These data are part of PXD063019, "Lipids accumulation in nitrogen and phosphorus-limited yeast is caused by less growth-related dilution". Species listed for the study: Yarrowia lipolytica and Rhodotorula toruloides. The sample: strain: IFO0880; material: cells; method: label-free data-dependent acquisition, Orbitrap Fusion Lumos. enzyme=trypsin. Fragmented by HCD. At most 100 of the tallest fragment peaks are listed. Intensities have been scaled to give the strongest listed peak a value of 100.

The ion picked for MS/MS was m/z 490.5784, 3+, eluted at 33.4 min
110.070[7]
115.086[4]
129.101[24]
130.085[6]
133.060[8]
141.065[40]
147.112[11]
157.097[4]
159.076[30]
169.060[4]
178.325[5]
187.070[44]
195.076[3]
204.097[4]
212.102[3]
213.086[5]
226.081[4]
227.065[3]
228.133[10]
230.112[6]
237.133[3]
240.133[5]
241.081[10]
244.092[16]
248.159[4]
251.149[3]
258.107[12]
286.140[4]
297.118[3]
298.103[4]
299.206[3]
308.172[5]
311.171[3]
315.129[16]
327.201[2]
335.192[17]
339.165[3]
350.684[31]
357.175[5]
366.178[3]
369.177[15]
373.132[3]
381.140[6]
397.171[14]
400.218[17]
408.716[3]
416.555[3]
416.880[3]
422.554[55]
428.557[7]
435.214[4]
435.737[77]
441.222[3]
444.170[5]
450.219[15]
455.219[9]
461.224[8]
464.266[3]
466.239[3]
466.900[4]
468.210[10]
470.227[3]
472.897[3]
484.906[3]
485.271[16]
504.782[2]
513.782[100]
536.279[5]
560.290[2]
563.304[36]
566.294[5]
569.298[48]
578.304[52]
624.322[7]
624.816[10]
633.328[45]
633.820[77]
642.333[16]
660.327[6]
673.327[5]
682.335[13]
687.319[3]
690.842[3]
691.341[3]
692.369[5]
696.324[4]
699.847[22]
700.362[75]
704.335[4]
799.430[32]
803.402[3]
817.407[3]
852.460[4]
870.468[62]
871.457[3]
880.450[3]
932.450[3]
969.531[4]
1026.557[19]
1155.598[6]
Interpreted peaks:
110.070,Imm-H
129.101,y1-18
130.085,y1-17
147.112,y1
157.097,int. GV
159.076,a2
169.060,b2-18
187.070,b2
228.133,int. GVA
230.112,int. QE-28
237.133,int. VH
244.092,int. DQ
248.159,y2
251.149,int. HL
258.107,int. QE
286.140,int. EGV
297.118,b3-18
298.103,b3-17
308.172,int. AVH
315.129,b3
327.201,int. GVAV
335.192,y3
350.684,y6^2
357.175,int. EGVA
366.178,int. HLD
373.132,int. DQE
400.218,y7^2
428.557,y12^3
435.737,y8^2
444.170,b4
450.219,y4
466.900,y13^3
484.906,prec-17^3
485.271,y9^2
513.782,y10^2
563.304,y5
569.298,y11-18^2
578.304,y11^2
633.328,y12-18^2
633.820,y12-17^2
642.333,y12^2
690.842,y13-18^2
691.341,y13-18^2 isotope
699.847,y13^2
700.362,y6
799.430,y7
852.460,y8-18
870.468,y8
969.531,y9
1026.557,y10
1155.598,y11
What it could be:
  ADQEGVAVHLDSTK: near certain
Monoisotopic mass: 1468.7158 Da | Share of listed intensity explained: 75% | From protein: Acyl-CoA N-acyltransferase (FGENESH: predicted gene_3.32, A0A0K3CAZ7) | Protein's organism: Rhodotorula toruloides